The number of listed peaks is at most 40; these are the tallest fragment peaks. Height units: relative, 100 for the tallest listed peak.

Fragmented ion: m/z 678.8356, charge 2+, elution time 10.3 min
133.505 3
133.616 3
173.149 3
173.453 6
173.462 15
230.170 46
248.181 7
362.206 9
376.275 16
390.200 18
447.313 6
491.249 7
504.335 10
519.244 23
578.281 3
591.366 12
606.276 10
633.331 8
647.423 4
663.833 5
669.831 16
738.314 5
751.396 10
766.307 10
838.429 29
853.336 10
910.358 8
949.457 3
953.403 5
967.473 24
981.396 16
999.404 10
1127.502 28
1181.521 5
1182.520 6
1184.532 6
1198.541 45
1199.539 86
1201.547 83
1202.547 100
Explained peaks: y1 = 376.275, y2 = 447.313, y3 = 504.335, y4 = 591.366, y5 = 751.396, y6 = 838.429, y7 = 967.473, b1 = 390.200, b2 = 519.244, b3 = 606.276, b4 = 766.307, b5 = 853.336, b6 = 910.358, b7 = 981.396, y7-H2O = 949.457, a1 = 362.206, a2 = 491.249, a3 = 578.281, a4 = 738.314, a7 = 953.403, precursor-H2O 2+ = 669.831, cleaved tag = 230.170
Call: [TMT6plex]-C[Carbamidomethyl]ESC[Carbamidomethyl]SGAK[TMT6plex]
Posterior probability: 99%
PTMs: a TMT 6/10/11-plex tag on the N-terminus, carbamidomethylation on C1, carbamidomethylation on C4 and a TMT 6/10/11-plex tag on K8
Chemical formula: C48[13C]8H95N13[15N]2O19S2
Precursor mass error: -0.9 ppm
Intensity explained: 41%
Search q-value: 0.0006
Neutral mass: 1355.657 Da
Stretches of unproven order: none

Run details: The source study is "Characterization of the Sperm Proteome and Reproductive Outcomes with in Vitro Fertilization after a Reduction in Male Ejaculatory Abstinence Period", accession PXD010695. Derived from Homo sapiens. The sample was digested using trypsin. Mass spectrometer Orbitrap Fusion, fragmentation HCD.